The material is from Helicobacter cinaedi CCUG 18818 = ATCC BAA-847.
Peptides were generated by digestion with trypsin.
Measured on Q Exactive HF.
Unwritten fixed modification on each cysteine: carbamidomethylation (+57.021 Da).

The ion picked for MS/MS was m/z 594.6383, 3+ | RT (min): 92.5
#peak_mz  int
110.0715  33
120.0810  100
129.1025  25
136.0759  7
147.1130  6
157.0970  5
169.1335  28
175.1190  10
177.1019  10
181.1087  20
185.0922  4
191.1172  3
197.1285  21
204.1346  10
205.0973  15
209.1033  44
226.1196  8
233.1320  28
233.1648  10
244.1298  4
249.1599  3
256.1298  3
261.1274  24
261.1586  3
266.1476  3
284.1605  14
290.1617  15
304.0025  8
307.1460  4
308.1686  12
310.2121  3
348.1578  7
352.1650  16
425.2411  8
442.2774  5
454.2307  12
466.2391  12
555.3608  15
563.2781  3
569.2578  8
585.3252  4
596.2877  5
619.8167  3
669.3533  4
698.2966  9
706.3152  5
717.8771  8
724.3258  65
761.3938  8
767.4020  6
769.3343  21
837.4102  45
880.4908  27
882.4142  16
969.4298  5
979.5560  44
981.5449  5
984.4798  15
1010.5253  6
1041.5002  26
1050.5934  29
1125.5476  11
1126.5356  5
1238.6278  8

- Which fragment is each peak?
  * 147.1130 = y1 +K
* 204.1346 = y2 +G
* 454.2307 = y4 +YS
* 569.2578 = y5 +D
* 698.2966 = y6 +E
* 769.3343 = y7 +A
* 882.4142 = y8 +L
* 1010.5253 = y9 +K
* 1125.5476 = y10 +D
* 563.2781 = y10(2+)
* 1238.6278 = y11 +I
* 619.8167 = y11(2+)
* 669.3533 = y12(2+) +V
* 717.8771 = y13(2+) +P
* 761.3938 = y14(2+) +S
* 261.1274 = b2 +M[+15.9949]L
* 348.1578 = b3 +S
* 129.1025 = y1-H2O
* 197.1285 = b2-CH4SO
* 284.1605 = b3-CH4SO
* 233.1320 = a2
* 310.2121 = internal PVI
* 425.2411 = internal PVID
* 136.0759 = immonium Y

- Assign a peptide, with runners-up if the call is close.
  M[+15.9949]LSPVIDKLAEDYSGK (99%)
Further peaks fit a co-eluting peptide: FGFLEEYQR [z=2] - y1 175.1190, b2 205.0973, b3 352.1650, y3 466.2391, y5 724.3258, y6 837.4102, y7 984.4798, y8 1041.5002